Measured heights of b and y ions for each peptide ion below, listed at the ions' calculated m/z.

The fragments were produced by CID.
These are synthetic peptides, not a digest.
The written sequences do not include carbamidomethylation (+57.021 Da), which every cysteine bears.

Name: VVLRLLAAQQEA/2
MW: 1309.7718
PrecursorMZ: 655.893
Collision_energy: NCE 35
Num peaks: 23
219.0975 30 y2
312.2282 20 b3
347.1561 180 y3
347.7523 30 b6^2
383.2709 20 b7^2
468.3293 80 b4
475.2147 300 y4
482.8188 30 b9^2
546.2518 480 y5
556.8248 60 y10^2
581.4133 90 b5
606.3589 10 y11^2
611.3693 589 b11^2
617.2889 500 y6
694.4974 999 b6
730.3730 60 y7
765.5345 839 b7
836.5717 839 b8
843.4570 50 y8
964.6302 509 b9
999.5582 20 y9
1092.6888 200 b10
1112.6422 40 y10

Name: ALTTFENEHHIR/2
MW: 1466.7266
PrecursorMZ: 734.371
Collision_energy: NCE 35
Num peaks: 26
286.1761 60 b3
288.2030 220 y2
403.2068 20 y6^2
425.2619 440 y3
467.7281 40 y7^2
522.2433 20 b9^2
534.2922 60 b5
541.2623 220 y8^2
562.3209 579 y4
590.7727 80 b10^2
591.7861 400 y9^2
642.3100 999 y10^2
647.3148 100 b11^2
663.3348 100 b6
691.3634 340 y5
698.8521 320 y11^2
777.3777 20 b7
805.4064 539 y6
906.4203 120 b8
934.4490 480 y7
1043.4792 300 b9
1081.5173 360 y8
1180.5382 260 b10
1182.5651 240 y9
1283.6127 100 y10
1293.6222 260 b11

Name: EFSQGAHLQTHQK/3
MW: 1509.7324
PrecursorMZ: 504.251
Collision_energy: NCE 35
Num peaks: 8
412.2303 243 y3
446.2434 108 y7^2
481.7620 54 y8^2
492.2089 999 b4
510.2727 378 y9^2
574.3020 108 y10^2
617.8180 270 y11^2
618.7914 54 b11^2

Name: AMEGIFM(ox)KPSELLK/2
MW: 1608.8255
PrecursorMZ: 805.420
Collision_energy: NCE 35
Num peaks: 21
373.2809 133 y3
389.1489 133 b4
502.2330 133 b5
554.8072 133 y9^2
611.3492 67 y10^2
639.8599 799 y11^2
649.3014 133 b6
675.8253 67 b12^2
686.4083 799 y6
704.3812 533 y12^2
732.3673 133 b13^2
769.9015 200 y13^2
796.3368 932 b7
814.5033 266 y7
924.4318 133 b8
961.5387 333 y8
1108.5166 999 b10
1237.5592 200 b11
1278.7126 67 y11
1350.6432 200 b12
1463.7273 200 b13

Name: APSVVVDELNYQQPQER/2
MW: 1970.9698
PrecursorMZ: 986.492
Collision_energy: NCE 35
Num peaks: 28
304.1616 20 y2
355.1976 30 b4
432.2201 20 y3
454.2660 40 b5
529.2729 999 y4
531.7518 10 y8^2
553.3344 80 b6
657.3315 420 y5
668.3614 90 b7
710.3286 30 y11^2
759.8628 20 y12^2
785.3900 270 y6
797.4039 80 b8
910.4880 170 b9
948.4534 250 y7
950.9736 80 y16^2
1024.5310 110 b10
1062.4963 450 y8
1175.5803 190 y9
1187.5942 170 b11
1304.6229 130 y10
1315.6528 200 b12
1419.6499 240 y11
1443.7114 669 b13
1518.7183 160 y12
1617.7867 80 y13
1668.8228 30 b15
1797.8654 40 b16

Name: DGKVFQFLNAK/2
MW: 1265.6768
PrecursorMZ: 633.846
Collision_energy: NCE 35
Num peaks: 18
218.1499 30 y2
301.1506 110 b3
332.1928 100 y3
400.2191 380 b4
445.2769 90 y4
468.2529 10 b8^2
547.2875 280 b5
560.7929 30 b10^2
576.3322 839 y10^2
592.3453 200 y5
675.3461 60 b6
720.4039 190 y6
822.4145 40 b7
867.4723 999 y7
935.4985 70 b8
966.5407 539 y8
1049.5415 30 b9
1120.5786 60 b10

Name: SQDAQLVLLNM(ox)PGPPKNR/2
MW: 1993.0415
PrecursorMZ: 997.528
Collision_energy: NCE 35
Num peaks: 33
289.1619 20 y2
331.1248 40 b3
402.1619 30 b4
513.7611 20 y9^2
514.3096 40 y4
530.2205 50 b5
570.3032 10 y10^2
611.3624 260 y5
626.8452 70 y11^2
643.3046 80 b6
668.3839 50 y6
676.3794 20 y12^2
732.9214 70 y13^2
742.3730 180 b7
765.4366 999 y7
796.9507 30 y14^2
832.4692 460 y15^2
853.4507 20 b16^2
855.4570 140 b8
889.9827 80 y16^2
912.4720 250 y8
968.5411 170 b9
1026.5149 410 y9
1082.5841 70 b10
1139.5990 450 y10
1229.6195 210 b11
1252.6831 699 y11
1351.7515 290 y12
1383.6937 50 b13
1464.8356 90 y13
1592.8942 30 y14
1705.8942 20 b16
1819.9371 40 b17

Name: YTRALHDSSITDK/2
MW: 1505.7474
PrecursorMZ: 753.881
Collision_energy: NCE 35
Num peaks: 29
262.1397 60 y2
363.1874 170 y3
371.7034 20 b6^2
421.2194 50 b3
429.2169 40 b7^2
472.7329 50 b8^2
476.2715 40 y4
492.2565 40 b4
516.2489 110 b9^2
563.3035 140 y5
572.7909 80 b10^2
605.3406 170 b5
621.8255 30 y11^2
623.3148 80 b11^2
650.3356 609 y6
672.3493 240 y12^2
680.8282 999 b12^2
742.3995 190 b6
765.3625 100 y7
857.4265 799 b7
902.4214 110 y8
944.4584 70 b8
1015.5055 40 y9
1031.4905 60 b9
1086.5426 70 y10
1144.5746 280 b10
1245.6222 80 b11
1343.6914 10 y12
1360.6492 170 b12

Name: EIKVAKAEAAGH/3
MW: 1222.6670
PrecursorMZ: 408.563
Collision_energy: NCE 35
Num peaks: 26
156.0768 216 y1
213.0982 102 y2
235.6523 23 b4^2
242.6112 23 y5^2
243.1339 34 b2
271.1708 23 b5^2
278.1297 420 y6^2
284.1353 136 y3
335.2183 23 b6^2
342.1772 204 y7^2
355.1725 829 y4
370.7369 136 b7^2
371.2289 45 b3
377.6957 590 y8^2
427.2299 818 y9^2
435.2582 23 b8^2
470.2973 34 b4
484.2150 375 y5
491.2774 397 y10^2
506.2953 45 b10^2
534.8060 431 b11^2
541.3344 68 b5
547.8195 91 y11^2
555.2521 999 y6
669.4294 45 b6
683.3471 11 y7

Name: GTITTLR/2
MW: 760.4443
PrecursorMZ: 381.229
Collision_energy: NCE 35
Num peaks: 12
159.0764 189 b2
175.1190 38 y1
272.1605 94 b3
288.2030 94 y2
302.1949 565 y5^2
352.7187 38 y6^2
373.2082 226 b4
389.2507 339 y3
474.2558 57 b5
490.2984 999 y4
587.3399 38 b6
603.3824 641 y5

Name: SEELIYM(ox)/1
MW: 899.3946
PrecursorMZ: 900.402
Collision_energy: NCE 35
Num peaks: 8
329.1166 440 y2
346.1245 160 b3
442.2006 280 y3
459.2086 569 b4
555.2847 120 y4
572.2926 999 b5
684.3273 180 y5
735.3560 819 b6

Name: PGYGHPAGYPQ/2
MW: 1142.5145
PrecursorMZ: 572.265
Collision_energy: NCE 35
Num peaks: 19
244.1292 529 y2
407.1925 40 y3
450.7036 60 b9^2
464.2140 20 y4
495.2274 10 y9^2
499.2299 250 b10^2
512.2252 420 b5
523.7382 20 y10^2
535.2511 20 y5
609.2780 30 b6
632.3038 400 y6
680.3151 100 b7
737.3365 60 b8
769.3628 10 y7
826.3842 30 y8
900.3999 999 b9
989.4476 30 y9
997.4526 30 b10
1046.4690 20 y10

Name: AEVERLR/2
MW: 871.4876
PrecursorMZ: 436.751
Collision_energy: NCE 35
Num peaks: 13
175.1190 210 y1
201.0870 210 b2
287.1770 20 y4^2
288.2030 110 y2
300.1554 30 b3
336.7112 999 y5^2
401.2325 70 y6^2
429.1980 30 b4
444.3041 60 y3
573.3467 40 y4
585.2991 120 b5
672.4152 40 y5
698.3832 160 b6